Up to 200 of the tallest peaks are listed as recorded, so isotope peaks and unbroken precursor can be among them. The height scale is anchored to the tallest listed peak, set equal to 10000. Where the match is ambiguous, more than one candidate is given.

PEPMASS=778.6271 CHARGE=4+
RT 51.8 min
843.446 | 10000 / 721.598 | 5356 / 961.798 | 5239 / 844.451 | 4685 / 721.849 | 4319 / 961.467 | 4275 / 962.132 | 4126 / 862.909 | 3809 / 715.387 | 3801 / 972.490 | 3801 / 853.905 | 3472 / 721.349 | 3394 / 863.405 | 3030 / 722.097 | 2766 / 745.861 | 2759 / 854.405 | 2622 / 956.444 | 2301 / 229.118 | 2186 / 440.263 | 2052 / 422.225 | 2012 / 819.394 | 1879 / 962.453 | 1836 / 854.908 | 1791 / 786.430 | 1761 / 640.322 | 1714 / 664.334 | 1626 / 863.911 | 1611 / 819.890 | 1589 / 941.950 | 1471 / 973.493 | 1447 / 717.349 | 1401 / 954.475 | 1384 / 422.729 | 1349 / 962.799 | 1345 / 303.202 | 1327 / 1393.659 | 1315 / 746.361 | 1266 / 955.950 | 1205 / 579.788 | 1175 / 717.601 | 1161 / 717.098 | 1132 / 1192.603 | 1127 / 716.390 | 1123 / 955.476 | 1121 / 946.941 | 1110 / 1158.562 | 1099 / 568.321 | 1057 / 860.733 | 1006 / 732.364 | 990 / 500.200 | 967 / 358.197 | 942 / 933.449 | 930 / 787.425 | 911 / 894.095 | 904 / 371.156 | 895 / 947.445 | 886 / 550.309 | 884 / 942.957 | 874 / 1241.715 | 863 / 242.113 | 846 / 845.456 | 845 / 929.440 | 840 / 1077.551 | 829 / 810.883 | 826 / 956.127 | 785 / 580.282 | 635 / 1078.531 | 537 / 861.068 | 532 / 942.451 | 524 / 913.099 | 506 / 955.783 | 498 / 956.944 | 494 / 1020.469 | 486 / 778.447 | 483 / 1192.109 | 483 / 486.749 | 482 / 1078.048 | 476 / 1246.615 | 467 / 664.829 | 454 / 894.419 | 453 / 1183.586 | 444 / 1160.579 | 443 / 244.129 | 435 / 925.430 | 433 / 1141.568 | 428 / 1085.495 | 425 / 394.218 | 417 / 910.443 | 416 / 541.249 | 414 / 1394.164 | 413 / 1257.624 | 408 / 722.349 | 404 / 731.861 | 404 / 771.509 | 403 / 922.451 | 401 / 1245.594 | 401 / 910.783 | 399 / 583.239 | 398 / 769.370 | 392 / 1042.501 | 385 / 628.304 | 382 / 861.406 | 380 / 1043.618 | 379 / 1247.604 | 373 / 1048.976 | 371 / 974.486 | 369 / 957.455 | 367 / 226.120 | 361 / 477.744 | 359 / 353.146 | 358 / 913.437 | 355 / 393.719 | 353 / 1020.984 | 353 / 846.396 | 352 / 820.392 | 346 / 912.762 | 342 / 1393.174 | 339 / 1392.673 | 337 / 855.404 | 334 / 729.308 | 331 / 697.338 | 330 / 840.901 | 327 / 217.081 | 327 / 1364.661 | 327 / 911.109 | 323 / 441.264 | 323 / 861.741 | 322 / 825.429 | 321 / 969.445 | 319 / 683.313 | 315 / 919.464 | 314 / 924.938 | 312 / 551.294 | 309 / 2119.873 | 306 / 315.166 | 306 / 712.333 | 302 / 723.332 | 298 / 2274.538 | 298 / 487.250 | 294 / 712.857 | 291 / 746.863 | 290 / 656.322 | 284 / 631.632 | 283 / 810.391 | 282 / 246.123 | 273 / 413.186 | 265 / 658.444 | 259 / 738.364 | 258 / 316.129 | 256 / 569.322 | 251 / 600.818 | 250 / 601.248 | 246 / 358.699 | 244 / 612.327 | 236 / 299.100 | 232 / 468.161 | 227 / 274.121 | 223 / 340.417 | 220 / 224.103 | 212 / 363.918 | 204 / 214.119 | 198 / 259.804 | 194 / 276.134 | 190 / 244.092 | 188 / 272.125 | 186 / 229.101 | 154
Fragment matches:
224.10	internal PGS-H2O
229.12	b2
242.11	internal PGS
276.13	internal GAF
303.20	y3
358.20	y6(2+)
358.70	y6(2+) M+1
371.16	internal PGSE
393.72	y7(2+)
394.22	y7(2+) M+1
422.23	y8(2+)
422.73	y8(2+) M+1
440.26	y4
441.26	y4 M+1
477.74	y9-H2O(2+)
486.75	y9(2+)
487.25	y9(2+) M+1
500.20	internal PGSEE
551.29	y5-NH3
568.32	y5
569.32	y5 M+1
579.79	y10(2+)
601.25	internal PGSEET
715.39	y6
716.39	y6 M+1
721.35	y25(4+)
721.60	y25(4+) M+1
721.85	y25(4+) M+2
722.10	y25(4+) M+3
769.37	b14-H2O(2+)
786.43	y7
843.45	y8
844.45	y8 M+1
845.46	y8 M+2
924.94	b16-NH3(2+)
933.45	b16(2+)
954.48	y9-H2O
955.48	y9-H2O M+1
961.47	y25(3+)
961.80	y25(3+) M+1
962.13	y25(3+) M+2
972.49	y9
973.49	y9 M+1
1077.55	y18(2+)
1078.05	y18(2+) M+1
1141.57	y19(2+)
1158.56	y10
1183.59	y20-NH3(2+)
1192.11	y20(2+)
1192.60	y20(2+) M+1
1245.59	y11
1364.66	y23(2+)
1392.67	y12
Best candidate: LDPGSEETQTLVREYFSWEGAFQHVGK isolated at M+1 [highly likely, 90%]
Molecular formula: C140H204N36O45
Share of listed intensity explained: 52%
Cleavages seen: 15 of 26
Protein match: Elongation factor 1-gamma (EEF1G, P26641)

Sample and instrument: The sample analysed here came from Homo sapiens. Conditions of this sample: run type: fraction series; strain: MHCC97H; material: cells; health: hepatocellular carcinoma; method: Q Exactive, data-dependent LC-MS/MS; fraction: fraction 13. Fragmentation method: HCD.